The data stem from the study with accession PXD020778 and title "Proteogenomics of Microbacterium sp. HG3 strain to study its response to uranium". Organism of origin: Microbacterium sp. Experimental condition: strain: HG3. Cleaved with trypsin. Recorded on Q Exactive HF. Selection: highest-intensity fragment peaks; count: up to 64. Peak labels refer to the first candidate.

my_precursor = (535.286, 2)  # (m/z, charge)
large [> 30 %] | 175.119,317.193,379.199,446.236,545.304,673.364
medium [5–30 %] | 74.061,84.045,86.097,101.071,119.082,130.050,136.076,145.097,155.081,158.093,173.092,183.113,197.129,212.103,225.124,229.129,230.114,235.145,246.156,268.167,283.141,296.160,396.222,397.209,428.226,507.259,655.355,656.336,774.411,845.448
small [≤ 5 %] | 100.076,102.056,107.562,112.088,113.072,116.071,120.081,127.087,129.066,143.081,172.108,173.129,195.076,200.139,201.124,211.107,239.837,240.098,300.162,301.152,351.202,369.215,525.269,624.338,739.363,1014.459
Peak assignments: 175.12 -> y(1) +R; 246.16 -> y(2) +A; 317.19 -> y(3) +A; 446.24 -> y(4) +E; 545.30 -> y(5) +V; 673.36 -> y(6) +Q; 774.41 -> y(7) +T; 845.45 -> y(8) +A; 225.12 -> b(2) +(pyro)-QL; 296.16 -> b(3) +A; 397.21 -> b(4) +T; 525.27 -> b(5) +Q; 624.34 -> b(6) +V; 158.09 -> y(1)-NH3; 229.13 -> y(2)-NH3; 428.23 -> y(4)-H2O; 655.36 -> y(6)-H2O; 656.34 -> y(6)-NH3; 379.20 -> b(4)-H2O; 507.26 -> b(5)-H2O; 84.05 -> a(1); 197.13 -> a(2); 268.17 -> a(3); 369.22 -> a(4); 143.08 -> internal AA; 145.10 -> internal AT-CO; 155.08 -> internal AT-H2O; 173.09 -> internal AT; 212.10 -> internal TQ-H2O; 230.11 -> internal TQ; 283.14 -> internal ATQ-H2O; 301.15 -> internal ATQ; 74.06 -> T immonium; 86.10 -> L/I immonium; 101.07 -> Q immonium; 102.06 -> E immonium; 112.09 -> R-NH3 immonium
Top candidate: (pyro)-QLATQVEAAR [99%]
Modified residues: cyclisation to pyroglutamate on the N-terminus | Formula: C45H76N14O16 | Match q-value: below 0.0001 | Neutral mass: 1068.557 Da | Order taken from the database: Q1-L2